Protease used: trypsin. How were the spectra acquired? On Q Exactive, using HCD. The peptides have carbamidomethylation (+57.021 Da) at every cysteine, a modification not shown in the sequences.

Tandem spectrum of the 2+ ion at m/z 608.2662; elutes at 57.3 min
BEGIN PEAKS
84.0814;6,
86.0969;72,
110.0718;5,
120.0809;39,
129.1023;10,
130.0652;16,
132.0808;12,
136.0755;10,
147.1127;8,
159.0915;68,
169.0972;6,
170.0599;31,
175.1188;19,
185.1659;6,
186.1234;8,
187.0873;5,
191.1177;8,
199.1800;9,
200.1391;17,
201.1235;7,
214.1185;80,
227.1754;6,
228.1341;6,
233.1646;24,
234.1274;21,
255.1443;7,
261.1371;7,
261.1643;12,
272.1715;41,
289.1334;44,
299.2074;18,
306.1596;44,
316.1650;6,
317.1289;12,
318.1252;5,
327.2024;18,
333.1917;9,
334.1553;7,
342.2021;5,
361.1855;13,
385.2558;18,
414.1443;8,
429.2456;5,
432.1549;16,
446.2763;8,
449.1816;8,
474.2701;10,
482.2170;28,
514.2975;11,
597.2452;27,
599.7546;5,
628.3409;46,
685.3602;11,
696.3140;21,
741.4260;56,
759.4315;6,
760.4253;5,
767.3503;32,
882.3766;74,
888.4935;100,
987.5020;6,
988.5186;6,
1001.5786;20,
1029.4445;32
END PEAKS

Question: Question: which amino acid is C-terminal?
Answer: Residue: arginine (R).

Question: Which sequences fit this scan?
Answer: WFDAVDFCR
Certainty: 99%

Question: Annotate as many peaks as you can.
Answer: 120.08 -> imm F | 159.09 -> imm W | 175.12 -> y1 | 306.16 -> a2 | 318.13 -> y2-NH3 | 334.16 -> b2 | 449.18 -> b3 | 482.22 -> y3 | 597.25 -> y4 | 599.75 -> precursor-NH3 2+ | 696.31 -> y5 | 767.35 -> y6 | 882.38 -> y7 | 1029.44 -> y8
Further peaks fit a co-eluting peptide: GGVIFINEIPR/2 at m/z 607.85, with 214.12 -> b3 | 272.17 -> y2 | 327.20 -> b4 | 385.26 -> y3 | 474.27 -> b5 | 514.30 -> y4 | 628.34 -> y5 | 741.43 -> y6 | 888.49 -> y7 | 1001.58 -> y8